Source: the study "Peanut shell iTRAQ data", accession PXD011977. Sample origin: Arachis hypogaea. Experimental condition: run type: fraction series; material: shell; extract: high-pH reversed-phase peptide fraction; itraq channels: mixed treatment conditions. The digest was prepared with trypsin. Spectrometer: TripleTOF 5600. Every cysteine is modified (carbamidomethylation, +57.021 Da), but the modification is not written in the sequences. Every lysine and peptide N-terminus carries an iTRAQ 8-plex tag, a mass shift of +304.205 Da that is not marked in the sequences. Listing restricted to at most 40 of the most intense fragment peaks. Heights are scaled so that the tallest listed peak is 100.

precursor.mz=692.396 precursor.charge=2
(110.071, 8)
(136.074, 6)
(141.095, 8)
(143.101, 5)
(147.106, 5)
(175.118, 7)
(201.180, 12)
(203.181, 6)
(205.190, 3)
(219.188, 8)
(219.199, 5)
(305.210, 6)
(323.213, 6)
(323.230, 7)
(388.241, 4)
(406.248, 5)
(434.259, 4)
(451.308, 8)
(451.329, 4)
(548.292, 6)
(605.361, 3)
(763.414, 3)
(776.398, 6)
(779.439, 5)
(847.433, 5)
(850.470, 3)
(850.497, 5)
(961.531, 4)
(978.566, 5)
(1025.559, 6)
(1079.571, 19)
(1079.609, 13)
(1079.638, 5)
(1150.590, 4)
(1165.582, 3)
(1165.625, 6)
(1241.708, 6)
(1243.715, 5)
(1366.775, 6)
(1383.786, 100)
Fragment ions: 175.118 y1 +R | 779.439 y7 | 850.470 y8 +A | 605.361 b3 +TQA | 763.414 b5 +GT | 1025.559 b7 +YV | 1383.786 parent | 136.074 immonium Y | 305.210 intact tag
Call: TQAGTYVIAR 0.90
Modified residues: only the fixed ones | Calculated monoisotopic mass: 1382.7825 Da | Backbone bonds with an ion: 5 of 9 | Species: Arachis hypogaea | Residues whose order the peaks leave open: T1-Q2, G4-T5, Y6-V7, I8-A9